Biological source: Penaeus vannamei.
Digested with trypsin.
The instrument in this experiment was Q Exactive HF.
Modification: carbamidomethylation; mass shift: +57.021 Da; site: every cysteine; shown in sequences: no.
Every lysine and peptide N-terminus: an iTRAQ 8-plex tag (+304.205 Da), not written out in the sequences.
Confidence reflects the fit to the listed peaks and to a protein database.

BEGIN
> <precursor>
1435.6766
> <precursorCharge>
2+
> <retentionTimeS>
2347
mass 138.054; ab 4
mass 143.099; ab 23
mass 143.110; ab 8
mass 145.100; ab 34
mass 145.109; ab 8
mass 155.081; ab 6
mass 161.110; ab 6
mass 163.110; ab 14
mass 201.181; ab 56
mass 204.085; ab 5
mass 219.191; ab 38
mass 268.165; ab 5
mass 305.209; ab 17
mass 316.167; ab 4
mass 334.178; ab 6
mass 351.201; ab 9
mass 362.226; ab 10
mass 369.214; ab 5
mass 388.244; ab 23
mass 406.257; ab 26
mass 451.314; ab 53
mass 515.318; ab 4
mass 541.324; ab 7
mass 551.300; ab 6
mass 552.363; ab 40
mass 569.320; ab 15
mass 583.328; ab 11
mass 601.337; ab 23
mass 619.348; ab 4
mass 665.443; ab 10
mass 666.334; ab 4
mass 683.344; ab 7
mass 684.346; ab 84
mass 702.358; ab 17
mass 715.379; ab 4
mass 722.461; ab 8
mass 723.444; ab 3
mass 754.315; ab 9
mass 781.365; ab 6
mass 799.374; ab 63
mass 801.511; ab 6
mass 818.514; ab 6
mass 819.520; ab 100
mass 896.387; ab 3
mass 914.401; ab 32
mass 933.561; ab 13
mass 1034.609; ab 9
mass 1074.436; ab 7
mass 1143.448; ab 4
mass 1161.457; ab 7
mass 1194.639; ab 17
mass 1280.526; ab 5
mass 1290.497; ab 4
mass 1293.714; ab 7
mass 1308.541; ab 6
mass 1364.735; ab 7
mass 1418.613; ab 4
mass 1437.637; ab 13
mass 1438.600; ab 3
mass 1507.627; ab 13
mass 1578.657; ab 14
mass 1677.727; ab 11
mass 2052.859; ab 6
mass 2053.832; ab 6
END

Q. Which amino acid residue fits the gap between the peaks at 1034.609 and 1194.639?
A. The gap amounts to 160.030; the matching residue is cysteine (C) with carbamidomethylation at residue mass 160.031.

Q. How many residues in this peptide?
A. It contains 20 residues.

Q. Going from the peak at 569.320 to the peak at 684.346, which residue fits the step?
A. The separation is 115.026, consistent with aspartate (D) at residue mass 115.027.

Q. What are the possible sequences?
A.
1) TYDNDCSFQAAVCTNPGLTK (85%)
2) anything else (15%)

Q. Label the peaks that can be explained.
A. 155.081 = int. PG; 268.165 = int. PGL; 305.209 = tag ion; 369.214 = int. PGLT; 406.257 = b1; 451.314 = y1; 541.324 = a2; 552.363 = y2; 569.320 = b2; 665.443 = y3; 666.334 = b3-H2O; 684.346 = b3; 722.461 = y4; 781.365 = b4-NH3; 801.511 = y5-H2O; 819.520 = y5; 896.387 = b5-NH3; 933.561 = y6; 1034.609 = y7; 1143.448 = b7-NH3; 1194.639 = y8; 1293.714 = y9; 1364.735 = y10

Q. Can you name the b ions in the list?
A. b1, b2 and b3.

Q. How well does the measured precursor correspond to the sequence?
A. The m/z calculates to 1435.6991, so the error is -15.7 ppm.

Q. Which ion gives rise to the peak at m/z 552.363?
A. Ion y2 is the peak at m/z 552.363: the last 2 residues (TK), charge 1+.

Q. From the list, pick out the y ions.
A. y1, y2, y3, y4, y5, y6, y7, y8, y9 and y10.